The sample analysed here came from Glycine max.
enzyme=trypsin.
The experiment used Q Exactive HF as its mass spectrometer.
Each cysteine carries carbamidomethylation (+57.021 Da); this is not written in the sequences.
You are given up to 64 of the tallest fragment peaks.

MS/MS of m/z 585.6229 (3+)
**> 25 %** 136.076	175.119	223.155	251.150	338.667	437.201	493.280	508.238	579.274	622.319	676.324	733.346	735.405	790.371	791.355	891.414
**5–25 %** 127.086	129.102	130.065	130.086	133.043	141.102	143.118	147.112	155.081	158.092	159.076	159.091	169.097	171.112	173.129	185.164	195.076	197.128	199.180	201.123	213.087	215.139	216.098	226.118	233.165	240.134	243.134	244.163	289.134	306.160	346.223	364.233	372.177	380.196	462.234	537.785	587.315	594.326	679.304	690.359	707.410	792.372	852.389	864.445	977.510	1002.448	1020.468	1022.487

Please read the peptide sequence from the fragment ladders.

The precursor is at m/z 585.6229, its charge is 3+, and its neutral mass is 1753.847 Da.

y series (read from the C-terminus; start 19.018, water plus a proton):
y1 175.119: +156.101 = R
y2 306.160: +131.041 = M
y3 437.201: +131.041 = M
y4 508.238: +71.037 = A
y5 579.274: +71.036 = A
y6 676.324: +97.050 = P
y7 733.346: +57.022 = G
y8 790.371: +57.025 = G
y9 891.414: +101.043 = T
y10 1020.468: +129.054 = E
Delta (MH+ - last y): 734.39 = an unresolved gap

b series, N-terminal residue first, counted from a proton (1.007):
b2 251.150: +250.143 = a gap that could be H + L/I
b3 364.233: +113.083 = L/I
b4 493.280: +129.047 = E
b5 622.319: +129.039 = E
b6 735.405: +113.086 = L/I
b7 864.445: +129.040 = E

Partial sequence: [250.143]LEELETGGPAAMMR. L = Leu or Ile.

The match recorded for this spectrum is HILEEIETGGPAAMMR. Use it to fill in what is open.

Gap 250.143 -> HI (250.143)
Calculated mass 1753.849 Da; observed 1753.847 Da.

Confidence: firm
Fragment ions:
y_1	175.119
y_2	306.160
y_3	437.201
y_4	508.238
y_5	579.274
y_6	676.324
y_6^2+	338.667
y_7	733.346
y_8	790.371
y_9	891.414
y_10	1020.468
b_2	251.150
b_3	364.233
b_4	493.280
b_5	622.319
b_6	735.405
b_7	864.445
y_1-NH3	158.092
y_2-NH3	289.134
y_10-H2O	1002.448
b_3-H2O	346.223
a_2	223.155
a_5	594.326
a_6	707.410
int. GP-CO	127.086
int. PA-CO	141.102
int. GP	155.081
int. TG	159.076
int. PA	169.097
int. LE-CO	215.139
int. TGG	216.098
int. GPA	226.118
int. PAA	240.134
int. LE	243.134
int. LEE	372.177